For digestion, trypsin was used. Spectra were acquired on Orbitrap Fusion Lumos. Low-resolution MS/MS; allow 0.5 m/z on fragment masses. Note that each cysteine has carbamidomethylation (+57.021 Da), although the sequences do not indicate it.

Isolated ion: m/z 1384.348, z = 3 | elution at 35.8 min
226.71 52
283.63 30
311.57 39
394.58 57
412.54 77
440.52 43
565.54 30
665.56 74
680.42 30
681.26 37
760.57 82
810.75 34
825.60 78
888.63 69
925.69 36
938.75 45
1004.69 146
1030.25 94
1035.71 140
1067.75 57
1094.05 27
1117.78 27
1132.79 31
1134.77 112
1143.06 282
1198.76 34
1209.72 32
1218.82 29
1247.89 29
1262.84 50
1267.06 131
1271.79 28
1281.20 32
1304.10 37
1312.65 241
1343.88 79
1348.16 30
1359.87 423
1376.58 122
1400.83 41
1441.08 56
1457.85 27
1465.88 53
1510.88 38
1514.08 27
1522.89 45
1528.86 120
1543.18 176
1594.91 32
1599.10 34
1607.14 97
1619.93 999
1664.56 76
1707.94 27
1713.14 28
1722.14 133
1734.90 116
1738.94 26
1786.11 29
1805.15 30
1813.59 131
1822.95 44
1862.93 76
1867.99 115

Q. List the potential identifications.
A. {"FYTIGKDIEGFEGAPLEPKPVQDPYPQVFQGGNSQAAR": "99%"}

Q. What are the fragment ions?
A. 760.57 (y(8)); 888.63 (y(9) +Q); 1035.71 (y(10) +F); 1134.77 (y(11) +V); 1262.84 (y(12) +Q); 1359.87 (y(13) +P); 680.42 (y(13)^2); 1522.89 (y(14) +Y); 1619.93 (y(15) +P); 810.75 (y(15)^2); 1734.90 (y(16) +D); 1862.93 (y(17) +Q); 1030.25 (y(19)^2 +PV); 1143.06 (y(21)^2 +PK); 1312.65 (y(24)^2 +PLE); 1376.58 (y(26)^2 +GA); 1441.08 (y(27)^2 +E); 1543.18 (y(29)^2 +GF); 825.60 (b(7)); 938.75 (b(8) +I); 1067.75 (b(9) +E); 1271.79 (b(11) +GF); 1400.83 (b(12) +E); 1457.85 (b(13) +G); 1528.86 (b(14) +A); 1738.94 (b(16) +PL); 1867.99 (b(17) +E); 1267.06 (b(23)^2); 1117.78 (y(11)-NH3); 1805.15 (y(34)-H2O^2); 1510.88 (b(14)-H2O)

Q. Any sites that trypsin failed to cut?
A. Cleavage was missed after K6, for a total of 1.

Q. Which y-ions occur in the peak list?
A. y8, y9, y10, y11, y12, y13, y14, y15, y16, y17, y19, y21, y24, y26, y27 and y29.